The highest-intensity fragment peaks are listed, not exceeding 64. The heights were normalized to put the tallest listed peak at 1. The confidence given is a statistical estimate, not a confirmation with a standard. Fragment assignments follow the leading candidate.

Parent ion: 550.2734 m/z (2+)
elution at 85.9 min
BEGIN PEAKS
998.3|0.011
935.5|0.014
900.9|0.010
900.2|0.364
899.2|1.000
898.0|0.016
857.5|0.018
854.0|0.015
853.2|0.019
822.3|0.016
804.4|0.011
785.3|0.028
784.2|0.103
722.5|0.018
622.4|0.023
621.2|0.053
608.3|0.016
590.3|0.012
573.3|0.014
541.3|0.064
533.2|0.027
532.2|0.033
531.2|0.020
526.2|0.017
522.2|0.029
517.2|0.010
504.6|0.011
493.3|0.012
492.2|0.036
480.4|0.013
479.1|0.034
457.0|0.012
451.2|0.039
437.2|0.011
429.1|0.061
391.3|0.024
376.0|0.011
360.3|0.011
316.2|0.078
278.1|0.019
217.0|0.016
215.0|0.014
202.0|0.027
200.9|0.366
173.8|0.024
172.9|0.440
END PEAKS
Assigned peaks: y3 = 391.3 | y4 = 492.2 | y5 = 621.2 | y6 = 784.2 | y7 = 899.2 | b2 = 200.9 | b3 = 316.2 | b4 = 479.1 | b7 = 822.3 | a2 = 172.9 | a4 = 451.2 | precursor-18(2+) = 541.3 | y4+i = 493.3 | y6+i = 785.3 | y7+i = 900.2
Peptide: TVDYETLMK [99%]
Modified residues: none
Precursor error: +5.0 ppm
Matched intensity: 82%
Cleavages seen: 6 of 8
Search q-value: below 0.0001
Neutral mass: 1098.532 Da
Order not fixed by the main ion series: T1-V2, M8-K9

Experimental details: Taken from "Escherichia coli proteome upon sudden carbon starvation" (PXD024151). In terms of species, the sample is from Escherichia coli. Conditions of this sample: material: cells. Proteolysis: trypsin. The measurements used LTQ Orbitrap Elite as the mass spectrometer and CID for fragmentation. The fragment scans are low resolution (about ±0.5 m/z).